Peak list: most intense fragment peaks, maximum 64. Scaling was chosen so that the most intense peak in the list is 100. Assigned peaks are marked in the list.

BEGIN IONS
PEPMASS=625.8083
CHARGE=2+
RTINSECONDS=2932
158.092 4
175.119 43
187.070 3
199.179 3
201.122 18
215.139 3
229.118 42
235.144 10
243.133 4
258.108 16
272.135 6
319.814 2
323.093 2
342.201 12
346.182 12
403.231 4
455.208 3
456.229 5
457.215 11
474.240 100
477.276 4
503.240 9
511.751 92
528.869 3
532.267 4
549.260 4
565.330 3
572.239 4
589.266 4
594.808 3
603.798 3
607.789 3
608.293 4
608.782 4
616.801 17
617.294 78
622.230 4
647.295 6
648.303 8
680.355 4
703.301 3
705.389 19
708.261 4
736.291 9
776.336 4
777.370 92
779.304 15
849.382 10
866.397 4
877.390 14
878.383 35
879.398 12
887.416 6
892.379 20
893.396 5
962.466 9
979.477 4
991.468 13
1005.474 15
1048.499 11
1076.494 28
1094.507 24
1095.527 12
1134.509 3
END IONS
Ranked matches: none found
Neutral mass: 1249.602 Da

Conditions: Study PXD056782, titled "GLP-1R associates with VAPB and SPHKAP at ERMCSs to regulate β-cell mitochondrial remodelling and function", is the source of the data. Species of origin: Rattus norvegicus. The protease here was trypsin. Acquisition: HCD on Q Exactive.